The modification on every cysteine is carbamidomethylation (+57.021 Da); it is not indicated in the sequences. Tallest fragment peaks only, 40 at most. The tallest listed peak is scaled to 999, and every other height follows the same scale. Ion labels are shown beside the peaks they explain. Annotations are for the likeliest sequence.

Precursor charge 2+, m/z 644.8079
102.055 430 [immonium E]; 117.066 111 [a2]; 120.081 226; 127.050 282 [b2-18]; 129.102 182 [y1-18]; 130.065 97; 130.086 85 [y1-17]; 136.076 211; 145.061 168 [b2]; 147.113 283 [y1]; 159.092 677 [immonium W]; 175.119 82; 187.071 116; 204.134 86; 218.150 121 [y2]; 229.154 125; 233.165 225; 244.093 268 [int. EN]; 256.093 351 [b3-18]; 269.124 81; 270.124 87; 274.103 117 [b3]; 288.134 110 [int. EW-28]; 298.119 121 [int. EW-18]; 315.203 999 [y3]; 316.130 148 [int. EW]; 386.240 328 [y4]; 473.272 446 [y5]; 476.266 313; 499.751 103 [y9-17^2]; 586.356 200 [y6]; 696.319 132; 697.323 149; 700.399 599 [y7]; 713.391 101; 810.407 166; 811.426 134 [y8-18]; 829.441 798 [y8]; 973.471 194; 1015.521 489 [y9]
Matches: {"GSEWENLSAPAK": "very likely"}
Mods: none | Precursor mass error: -6.4 ppm | Explained intensity: 76% | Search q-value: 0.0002 | Order taken from the database: G1-S2

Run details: Proteins were digested with trypsin. Tandem mass spectra were obtained on Orbitrap Exploris 480 by means of HCD fragmentation.